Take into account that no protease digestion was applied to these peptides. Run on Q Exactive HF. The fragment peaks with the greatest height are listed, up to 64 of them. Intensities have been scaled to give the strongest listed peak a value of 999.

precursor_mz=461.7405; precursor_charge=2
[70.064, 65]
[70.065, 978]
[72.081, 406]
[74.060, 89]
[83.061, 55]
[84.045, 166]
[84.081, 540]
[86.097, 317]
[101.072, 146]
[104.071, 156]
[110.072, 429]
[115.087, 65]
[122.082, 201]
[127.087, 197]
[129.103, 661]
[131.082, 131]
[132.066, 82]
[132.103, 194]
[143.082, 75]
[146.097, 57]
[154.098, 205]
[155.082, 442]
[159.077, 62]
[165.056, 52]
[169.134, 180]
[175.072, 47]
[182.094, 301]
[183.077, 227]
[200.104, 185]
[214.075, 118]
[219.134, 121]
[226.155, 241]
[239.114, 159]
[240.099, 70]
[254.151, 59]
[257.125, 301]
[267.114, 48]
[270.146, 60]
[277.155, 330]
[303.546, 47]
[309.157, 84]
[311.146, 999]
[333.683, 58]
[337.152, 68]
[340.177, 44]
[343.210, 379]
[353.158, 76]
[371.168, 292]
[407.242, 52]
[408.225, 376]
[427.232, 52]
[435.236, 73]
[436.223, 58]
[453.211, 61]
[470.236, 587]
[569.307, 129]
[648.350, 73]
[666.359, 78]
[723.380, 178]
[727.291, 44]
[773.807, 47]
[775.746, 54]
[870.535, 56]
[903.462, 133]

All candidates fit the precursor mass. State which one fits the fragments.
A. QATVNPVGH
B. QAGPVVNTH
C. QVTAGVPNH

QAGPVVNTH, labeled B. How many b and y ions does each candidate match? 2 for A, 8 for B and 0 for C.

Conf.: high, 99%
Fragment matches:
y3 371.17
y4 470.24
y5 569.31
y6²⁺ 333.68
y7 723.38
b2 200.10
b3 257.13
b7 666.36
y3-H2O 353.16
y4-NH3 453.21
b2-H2O 182.09
b2-NH3 183.08
b3-H2O 239.11
b3-NH3 240.10
b4-NH3 337.15
b5-H2O 435.24
b5-NH3 436.22
b7-H2O 648.35
a1 101.07
internal-GP-CO 127.09
internal-GP 155.08
internal-GPV 254.15
immonium P 70.07
immonium V 72.08
immonium T 74.06
immonium Q-NH3 84.05
immonium H 110.07